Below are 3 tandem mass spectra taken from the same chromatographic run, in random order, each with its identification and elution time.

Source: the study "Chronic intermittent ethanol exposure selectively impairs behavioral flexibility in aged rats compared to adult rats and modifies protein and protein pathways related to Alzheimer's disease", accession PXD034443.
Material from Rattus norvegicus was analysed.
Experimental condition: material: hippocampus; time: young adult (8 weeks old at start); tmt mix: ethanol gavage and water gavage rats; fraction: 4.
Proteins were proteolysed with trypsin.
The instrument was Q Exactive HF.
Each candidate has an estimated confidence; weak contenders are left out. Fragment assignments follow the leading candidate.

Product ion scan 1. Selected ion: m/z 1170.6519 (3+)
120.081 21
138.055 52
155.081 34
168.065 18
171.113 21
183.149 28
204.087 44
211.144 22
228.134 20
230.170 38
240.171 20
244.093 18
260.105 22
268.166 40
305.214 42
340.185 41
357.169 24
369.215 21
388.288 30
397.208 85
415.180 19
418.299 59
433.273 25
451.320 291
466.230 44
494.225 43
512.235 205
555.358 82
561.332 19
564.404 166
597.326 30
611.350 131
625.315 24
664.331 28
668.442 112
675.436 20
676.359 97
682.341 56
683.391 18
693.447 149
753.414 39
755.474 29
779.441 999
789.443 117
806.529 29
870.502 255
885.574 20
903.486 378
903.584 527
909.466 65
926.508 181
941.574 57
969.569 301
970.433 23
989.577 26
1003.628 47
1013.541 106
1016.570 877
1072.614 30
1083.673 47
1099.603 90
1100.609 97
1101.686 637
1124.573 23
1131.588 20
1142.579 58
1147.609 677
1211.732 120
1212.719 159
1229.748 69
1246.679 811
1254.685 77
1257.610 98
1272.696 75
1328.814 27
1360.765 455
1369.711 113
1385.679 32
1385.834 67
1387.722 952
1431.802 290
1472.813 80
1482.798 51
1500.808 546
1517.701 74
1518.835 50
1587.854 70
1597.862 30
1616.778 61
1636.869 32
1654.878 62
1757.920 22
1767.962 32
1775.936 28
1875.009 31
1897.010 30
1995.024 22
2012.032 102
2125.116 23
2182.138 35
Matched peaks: 1387.722: b10, 1101.686: y7, 1500.808: b11, 903.584: y5, 969.569: b6, 451.320: y1, 870.502: b5, 512.235: int(PGLED), 564.404: y2, 1212.719: y8-NH3, 693.447: y3, 1211.732: y8-H2O, 1369.711: b10-H2O, 668.442: b3, 2012.032: b16, 1100.609: b7, 397.208: int(PGLE), 555.358: b2, 1472.813: a11, 1254.685: b9-H2O, 1272.696: b9, 1229.748: y8, 1385.834: y10, 1654.878: b13, 418.299: b1, 941.574: a6, 1482.798: b11-H2O, 1083.673: y7-H2O, 305.214: cleaved tag, 340.185: int(PLE), 268.166: int(LPG), 2182.138: b18, 155.081: int(PG), 1636.869: b13-H2O, 1767.962: b14, 1897.010: b15, 1072.614: a7, 1597.862: b12, 806.529: y4, 755.474: b4, 183.149: int(LP-CO), 1328.814: y9, 625.315: int(PGLEDL), 2125.116: b17, 211.144: int(LP), 171.113: int(GL), 228.134: int(VQ), 885.574: y5-H2O, 675.436: y3-H2O, 415.180: int(GLED)
Plausible peptides:
  [TMTpro]-IHISDVMATDLPGLEDLGVQPTPLELK[TMTpro] (prob. 0.99)
Recorded at 106.0 min

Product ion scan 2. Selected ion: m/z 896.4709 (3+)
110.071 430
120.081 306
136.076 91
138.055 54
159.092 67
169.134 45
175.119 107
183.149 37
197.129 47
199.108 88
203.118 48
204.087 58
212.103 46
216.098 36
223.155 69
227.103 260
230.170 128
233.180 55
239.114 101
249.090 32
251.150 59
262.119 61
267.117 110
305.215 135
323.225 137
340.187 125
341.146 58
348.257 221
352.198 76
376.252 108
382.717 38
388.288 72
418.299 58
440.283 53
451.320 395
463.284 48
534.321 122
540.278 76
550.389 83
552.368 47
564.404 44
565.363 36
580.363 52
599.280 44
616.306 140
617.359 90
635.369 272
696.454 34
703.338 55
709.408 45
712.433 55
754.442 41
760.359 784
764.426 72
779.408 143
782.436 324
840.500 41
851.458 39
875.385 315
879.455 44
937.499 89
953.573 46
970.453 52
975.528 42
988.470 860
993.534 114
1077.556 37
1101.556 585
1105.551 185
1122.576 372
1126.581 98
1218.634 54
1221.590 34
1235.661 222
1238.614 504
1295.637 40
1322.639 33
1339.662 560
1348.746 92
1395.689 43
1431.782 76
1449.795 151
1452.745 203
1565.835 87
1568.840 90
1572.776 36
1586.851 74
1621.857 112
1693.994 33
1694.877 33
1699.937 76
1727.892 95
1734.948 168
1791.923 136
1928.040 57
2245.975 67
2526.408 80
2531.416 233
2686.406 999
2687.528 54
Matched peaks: 988.470: y9, 760.359: y7, 1101.556: y10, 1339.662: y12, 1238.614: y11, 110.071: imm. H, 1122.576: b8, 782.436: b5, 875.385: y8, 120.081: imm. F, 635.369: b4, 227.103: int(PE), 1235.661: b9, 348.257: a1, 1452.745: y13, 1105.551: b8-NH3, 1449.795: b11, 616.306: y5, 1791.923: y16, 305.215: cleaved tag, 340.187: int(PEL), 534.321: b3, 993.534: b7, 376.252: b1, 175.119: y1, 239.114: int(TH), 1348.746: b10, 1568.840: b12-H2O, 617.359: b4-H2O, 199.108: int(PE-CO), 1565.835: y14, 1699.937: b13, 1431.782: b11-H2O, 352.198: int(ITH), 1586.851: b12, 764.426: b5-H2O, 223.155: int(HI-CO), 262.119: int(FN), 251.150: int(HI), 341.146: int(NPE), 1928.040: b15, 703.338: y6, 1218.634: b9-NH3, 970.453: y9-H2O, 463.284: b2, 212.103: int(NP), 599.280: y5-NH3, 879.455: b6-NH3, 975.528: b7-H2O, 754.442: a5, 1077.556: y19^2+, 216.098: int(NT), 1221.590: y11-NH3, 1322.639: y12-NH3, 1694.877: y15
Plausible peptides:
  [TMTpro]-ASATFNPELITHILDGSPENTR (prob. 0.99)
Recorded at 98.0 min

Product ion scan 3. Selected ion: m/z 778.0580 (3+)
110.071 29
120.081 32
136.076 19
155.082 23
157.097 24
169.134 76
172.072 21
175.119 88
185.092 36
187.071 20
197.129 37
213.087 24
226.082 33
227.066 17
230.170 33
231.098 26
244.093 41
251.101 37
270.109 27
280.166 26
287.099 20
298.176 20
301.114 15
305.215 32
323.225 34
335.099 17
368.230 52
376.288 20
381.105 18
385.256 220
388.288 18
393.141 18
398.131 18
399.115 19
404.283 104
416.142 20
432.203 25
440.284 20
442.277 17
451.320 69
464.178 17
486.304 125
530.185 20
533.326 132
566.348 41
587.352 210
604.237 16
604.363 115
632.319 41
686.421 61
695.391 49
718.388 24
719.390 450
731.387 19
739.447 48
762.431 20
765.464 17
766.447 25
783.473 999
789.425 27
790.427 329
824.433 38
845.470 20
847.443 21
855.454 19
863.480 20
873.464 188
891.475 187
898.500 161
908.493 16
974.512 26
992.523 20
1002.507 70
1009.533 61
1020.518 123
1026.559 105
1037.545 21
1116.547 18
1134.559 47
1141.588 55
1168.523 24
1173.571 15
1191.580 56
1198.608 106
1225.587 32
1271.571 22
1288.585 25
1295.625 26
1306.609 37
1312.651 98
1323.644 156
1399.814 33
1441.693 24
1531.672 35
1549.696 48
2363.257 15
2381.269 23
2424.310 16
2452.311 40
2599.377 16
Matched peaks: 783.473: y7, 719.390: b4, 790.427: b5, 385.256: y3, 587.352: y5, 873.464: b6-H2O, 891.475: b6, 898.500: y8, 533.326: b2, 486.304: y4, 1020.518: b7, 604.363: b3, 1198.608: y11, 1026.559: y9, 404.283: b1, 1312.651: y12, 175.119: y1, 169.134: int(PV-CO), 1002.507: b7-H2O, 1009.533: y9-NH3, 686.421: y6, 1191.580: b9, 1141.588: y10, 368.230: y3-NH3, 1549.696: b12, 1134.559: b8, 244.093: int(EN), 197.129: int(PV), 1306.609: b10, 185.092: int(DP-CO), 1531.672: b12-H2O, 226.082: int(EN-H2O), 305.215: cleaved tag, 1295.625: y12-NH3, 280.166: int(PVT-H2O), 231.098: int(TE), 766.447: y7-NH3, 1441.693: y13, 213.087: int(DP), 172.072: int(NG), 376.288: a1, 287.099: int(NGD), 187.071: int(AD), 863.480: a6, 416.142: int(ENGD), 762.431: a5, 992.523: a7, 298.176: int(PVT), 1116.547: b8-H2O, 765.464: y7-H2O, 301.114: int(ENG), 1173.571: b9-H2O
Plausible peptides:
  [TMTpro]-VEADATENGDQDPVTTPLR (prob. 0.99)
Recorded at 67.4 min